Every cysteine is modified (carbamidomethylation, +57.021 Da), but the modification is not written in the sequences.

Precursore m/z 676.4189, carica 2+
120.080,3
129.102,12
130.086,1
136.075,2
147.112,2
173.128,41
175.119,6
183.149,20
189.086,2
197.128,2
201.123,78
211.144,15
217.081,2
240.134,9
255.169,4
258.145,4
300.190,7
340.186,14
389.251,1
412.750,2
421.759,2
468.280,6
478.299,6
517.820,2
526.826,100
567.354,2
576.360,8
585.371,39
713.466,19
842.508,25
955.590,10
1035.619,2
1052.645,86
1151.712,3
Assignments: 173.128 -> a2 | 175.119 -> y1 | 183.149 -> internal-PL-CO | 197.128 -> internal-VP | 201.123 -> b2 | 211.144 -> internal-PL | 240.134 -> internal-EK-H2O | 258.145 -> internal-EK | 300.190 -> b3 | 340.186 -> internal-PLE | 389.251 -> y3 | 412.750 -> y7-H2O++ | 421.759 -> y7++ | 468.280 -> internal-PLEK | 478.299 -> y8++ | 517.820 -> y9-H2O++ | 526.826 -> y9++ | 576.360 -> y10++ | 585.371 -> y5 | 713.466 -> y6 | 842.508 -> y7 | 955.590 -> y8 | 1035.619 -> y9-NH3 | 1052.645 -> y9 | 1151.712 -> y10
Putative peptide: SLVPLEKPVTLR
How sure: confident, 99%
Molecular formula: C62H110N16O17; Matched intensity: 94%; From protein: Platelet glycoprotein VI (GP6, Q9HCN6); Protein positions: 36-47; Protein's organism: Homo sapiens; Order not fixed by the main ion series: S1-L2, P8-V9, T10-L11

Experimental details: The analysed material came from Homo sapiens. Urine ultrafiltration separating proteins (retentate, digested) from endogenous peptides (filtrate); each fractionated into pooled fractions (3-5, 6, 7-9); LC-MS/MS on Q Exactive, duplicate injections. The sample: material: urine; clinical group: healthy; extract: protein fraction (ultrafiltration retentate, digested); fraction: fraction 6; method: LC-MS/MS, Q Exactive. The peptide ions were fragmented by HCD.